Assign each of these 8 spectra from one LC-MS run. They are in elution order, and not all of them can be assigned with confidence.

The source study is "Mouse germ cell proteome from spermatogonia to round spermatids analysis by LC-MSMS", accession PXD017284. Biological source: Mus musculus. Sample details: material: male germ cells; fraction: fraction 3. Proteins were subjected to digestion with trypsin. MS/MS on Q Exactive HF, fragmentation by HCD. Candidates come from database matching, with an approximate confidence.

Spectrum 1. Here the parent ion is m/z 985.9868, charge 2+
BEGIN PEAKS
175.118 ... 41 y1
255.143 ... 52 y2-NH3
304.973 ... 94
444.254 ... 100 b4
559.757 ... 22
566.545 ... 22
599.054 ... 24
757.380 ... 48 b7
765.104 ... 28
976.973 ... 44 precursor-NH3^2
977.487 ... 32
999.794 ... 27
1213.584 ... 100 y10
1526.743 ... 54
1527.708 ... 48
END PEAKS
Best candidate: LSSRPSEPETNLNSWPR via the M+1 peak
Assignment confidence: 60%

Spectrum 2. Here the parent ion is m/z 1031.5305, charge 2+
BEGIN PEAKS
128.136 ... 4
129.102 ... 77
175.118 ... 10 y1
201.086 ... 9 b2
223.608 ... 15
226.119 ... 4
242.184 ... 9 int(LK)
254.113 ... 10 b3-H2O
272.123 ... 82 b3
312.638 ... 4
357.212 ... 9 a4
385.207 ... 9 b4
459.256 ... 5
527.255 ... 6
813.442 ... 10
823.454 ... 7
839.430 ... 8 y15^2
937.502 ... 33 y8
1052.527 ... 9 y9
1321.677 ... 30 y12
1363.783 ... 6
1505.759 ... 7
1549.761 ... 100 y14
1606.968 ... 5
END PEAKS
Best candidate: EAALKPMPATN(deam)NTATLYVR
Assignment confidence: 95%

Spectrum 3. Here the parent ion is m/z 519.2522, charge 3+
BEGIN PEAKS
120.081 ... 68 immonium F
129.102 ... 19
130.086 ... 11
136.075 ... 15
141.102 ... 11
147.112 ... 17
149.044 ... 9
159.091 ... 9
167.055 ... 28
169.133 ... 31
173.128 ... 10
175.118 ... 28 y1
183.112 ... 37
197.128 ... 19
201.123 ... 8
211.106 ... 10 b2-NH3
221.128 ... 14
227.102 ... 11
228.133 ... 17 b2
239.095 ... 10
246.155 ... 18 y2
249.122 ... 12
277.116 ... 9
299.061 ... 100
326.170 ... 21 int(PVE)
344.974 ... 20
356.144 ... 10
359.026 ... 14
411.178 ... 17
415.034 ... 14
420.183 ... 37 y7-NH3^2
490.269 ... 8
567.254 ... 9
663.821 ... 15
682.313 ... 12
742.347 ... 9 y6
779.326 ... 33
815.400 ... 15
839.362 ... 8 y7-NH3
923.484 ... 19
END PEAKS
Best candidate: INPVEFNPEFVAR with an aluminium ion in place of three protons (+23.958 Da); the site is not settled
Assignment confidence: 40%

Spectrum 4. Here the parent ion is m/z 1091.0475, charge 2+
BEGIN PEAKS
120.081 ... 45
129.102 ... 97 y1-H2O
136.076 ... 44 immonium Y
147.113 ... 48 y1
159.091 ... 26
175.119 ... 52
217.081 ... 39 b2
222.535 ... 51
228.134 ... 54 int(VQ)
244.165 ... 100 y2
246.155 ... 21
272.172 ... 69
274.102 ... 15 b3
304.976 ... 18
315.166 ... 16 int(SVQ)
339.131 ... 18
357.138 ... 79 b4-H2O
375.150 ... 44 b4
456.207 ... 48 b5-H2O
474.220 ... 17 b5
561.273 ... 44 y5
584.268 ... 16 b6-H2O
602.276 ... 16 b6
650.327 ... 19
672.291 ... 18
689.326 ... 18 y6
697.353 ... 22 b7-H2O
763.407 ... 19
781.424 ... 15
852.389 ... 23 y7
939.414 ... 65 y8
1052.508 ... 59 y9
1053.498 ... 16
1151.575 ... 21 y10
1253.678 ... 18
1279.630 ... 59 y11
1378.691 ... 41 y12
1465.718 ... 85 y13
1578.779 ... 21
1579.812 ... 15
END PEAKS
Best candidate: TDGTVQLSVQVISYQGMEPK via the M+1 peak
Assignment confidence: 99%

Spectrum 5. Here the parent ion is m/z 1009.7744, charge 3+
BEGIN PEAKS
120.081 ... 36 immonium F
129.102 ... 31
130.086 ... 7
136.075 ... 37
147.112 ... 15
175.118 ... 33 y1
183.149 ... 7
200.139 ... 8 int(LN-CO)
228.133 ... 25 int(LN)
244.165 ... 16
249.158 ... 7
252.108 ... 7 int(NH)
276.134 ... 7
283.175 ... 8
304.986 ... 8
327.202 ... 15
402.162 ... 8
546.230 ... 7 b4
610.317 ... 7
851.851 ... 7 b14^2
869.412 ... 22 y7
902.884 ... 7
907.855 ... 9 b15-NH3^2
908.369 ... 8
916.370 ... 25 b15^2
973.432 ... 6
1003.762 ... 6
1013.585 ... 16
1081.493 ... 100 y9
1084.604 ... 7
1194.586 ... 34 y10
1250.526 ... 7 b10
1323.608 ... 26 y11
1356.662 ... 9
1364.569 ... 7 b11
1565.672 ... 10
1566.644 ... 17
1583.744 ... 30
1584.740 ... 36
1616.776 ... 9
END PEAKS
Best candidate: REMEQSMNMLNSNHELPDVSEFMTR via the M+2 peak
Assignment confidence: 90%

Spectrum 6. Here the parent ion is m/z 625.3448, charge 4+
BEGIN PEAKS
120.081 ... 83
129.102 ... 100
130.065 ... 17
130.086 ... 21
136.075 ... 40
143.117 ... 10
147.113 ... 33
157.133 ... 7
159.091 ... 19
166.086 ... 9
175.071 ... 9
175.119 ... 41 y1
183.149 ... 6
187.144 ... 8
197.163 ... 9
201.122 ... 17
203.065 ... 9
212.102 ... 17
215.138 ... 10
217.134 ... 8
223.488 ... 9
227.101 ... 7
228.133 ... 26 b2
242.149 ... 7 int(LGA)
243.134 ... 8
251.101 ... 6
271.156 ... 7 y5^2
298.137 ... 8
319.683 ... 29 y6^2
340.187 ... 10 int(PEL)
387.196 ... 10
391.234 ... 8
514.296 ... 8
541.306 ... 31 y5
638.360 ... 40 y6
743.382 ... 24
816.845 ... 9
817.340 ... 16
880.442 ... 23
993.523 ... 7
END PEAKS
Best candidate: VQPELKPLENEVLGALEPPTAPR via the M+1 peak
Assignment confidence: 60%

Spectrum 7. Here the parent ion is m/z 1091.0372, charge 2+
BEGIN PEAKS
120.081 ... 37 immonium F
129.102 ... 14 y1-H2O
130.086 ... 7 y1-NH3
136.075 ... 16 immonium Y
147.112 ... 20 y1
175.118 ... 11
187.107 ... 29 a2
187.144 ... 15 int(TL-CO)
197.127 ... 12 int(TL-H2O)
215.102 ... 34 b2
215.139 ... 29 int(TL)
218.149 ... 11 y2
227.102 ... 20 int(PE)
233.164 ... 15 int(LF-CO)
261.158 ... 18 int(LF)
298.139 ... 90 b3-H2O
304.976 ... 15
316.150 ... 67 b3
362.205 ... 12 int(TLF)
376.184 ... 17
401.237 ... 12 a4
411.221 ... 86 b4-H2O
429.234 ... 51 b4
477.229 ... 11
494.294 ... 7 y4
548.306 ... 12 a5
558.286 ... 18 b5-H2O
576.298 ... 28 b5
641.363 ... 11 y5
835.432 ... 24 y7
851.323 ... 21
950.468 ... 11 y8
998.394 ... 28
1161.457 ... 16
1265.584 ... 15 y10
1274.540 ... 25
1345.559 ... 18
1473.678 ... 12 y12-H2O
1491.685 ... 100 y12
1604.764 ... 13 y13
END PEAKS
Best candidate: DVTLFLPEWEDGHFYLAK via the M+1 peak
Assignment confidence: 99%

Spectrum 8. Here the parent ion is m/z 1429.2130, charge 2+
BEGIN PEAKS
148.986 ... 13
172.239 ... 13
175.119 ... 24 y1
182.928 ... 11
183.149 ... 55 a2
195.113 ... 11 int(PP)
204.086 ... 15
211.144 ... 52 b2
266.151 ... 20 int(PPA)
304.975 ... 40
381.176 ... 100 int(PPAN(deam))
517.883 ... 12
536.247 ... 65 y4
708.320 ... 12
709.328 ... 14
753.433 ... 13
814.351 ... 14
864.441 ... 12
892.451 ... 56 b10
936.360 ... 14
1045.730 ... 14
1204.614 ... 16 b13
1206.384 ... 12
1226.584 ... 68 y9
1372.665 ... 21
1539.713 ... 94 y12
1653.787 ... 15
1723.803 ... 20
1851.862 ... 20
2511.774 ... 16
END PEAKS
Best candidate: IPPAN(deam)GQAAAIQALPTDWLIYDEMTR via the M+1 peak
Assignment confidence: 85%